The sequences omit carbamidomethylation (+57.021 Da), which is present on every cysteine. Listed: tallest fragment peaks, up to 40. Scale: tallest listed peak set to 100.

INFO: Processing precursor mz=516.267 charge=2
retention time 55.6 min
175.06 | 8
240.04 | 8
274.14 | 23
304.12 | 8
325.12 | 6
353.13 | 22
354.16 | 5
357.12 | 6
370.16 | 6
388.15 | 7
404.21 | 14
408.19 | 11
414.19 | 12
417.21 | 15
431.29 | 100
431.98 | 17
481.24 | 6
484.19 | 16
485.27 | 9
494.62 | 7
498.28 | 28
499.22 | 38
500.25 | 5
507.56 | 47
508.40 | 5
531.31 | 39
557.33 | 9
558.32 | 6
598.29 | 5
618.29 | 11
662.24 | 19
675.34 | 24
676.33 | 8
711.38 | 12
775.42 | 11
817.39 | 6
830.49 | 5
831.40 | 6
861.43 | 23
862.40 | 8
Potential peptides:
- AVWGVDSAAR - 99%
Mods: none | Formula: C45H70N14O14 | Calculated mass: 1030.5196 Da | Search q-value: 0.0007 | Taxon: Thermaerobacillus caldiproteolyticus | Measured neutral mass: 1030.519 Da
Fragment ions:
175.06 | 8 y1
240.04 | 8 n/a
274.14 | 23 n/a
304.12 | 8 n/a
325.12 | 6 n/a
353.13 | 22 n/a
354.16 | 5 n/a
357.12 | 6 b3
370.16 | 6 n/a
388.15 | 7 n/a
404.21 | 14 y4
408.19 | 11 n/a
414.19 | 12 b4
417.21 | 15 n/a
431.29 | 100 y8^2
431.98 | 17 n/a
481.24 | 6 y9^2
484.19 | 16 n/a
485.27 | 9 n/a
494.62 | 7 n/a
498.28 | 28 n/a
499.22 | 38 n/a
500.25 | 5 n/a
507.56 | 47 prec-18^2
508.40 | 5 n/a
531.31 | 39 n/a
557.33 | 9 n/a
558.32 | 6 n/a
598.29 | 5 n/a
618.29 | 11 y6
662.24 | 19 n/a
675.34 | 24 y7
676.33 | 8 y7 M+1
711.38 | 12 n/a
775.42 | 11 n/a
817.39 | 6 n/a
830.49 | 5 n/a
831.40 | 6 n/a
861.43 | 23 y8
862.40 | 8 y8 M+1

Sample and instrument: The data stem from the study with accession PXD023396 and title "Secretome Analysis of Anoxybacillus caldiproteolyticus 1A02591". Species of origin: Thermaerobacillus caldiproteolyticus. Secreted proteases of a thermophilic deep-sea hydrothermal vent bacterium were surveyed to understand its role in organic nitrogen degradation. The strain was grown in casein medium and the culture supernatant proteome was analysed in a single run. Sample conditions: strain: 1A02591; material: culture supernatant (secretome); medium: casein medium (0.3% casein, 0.2% yeast extract, artificial seawater, pH 7.5); time: 12 h growth at 55°C; extract: TCA/acetone precipitated proteins, trypsin digest; genome: JAEILW000000000. Digestion enzyme: trypsin. The mass spectrometer used was LTQ Orbitrap Elite, with CID as the fragmentation method. Fragments were measured at unit resolution, so match them within 0.5 m/z.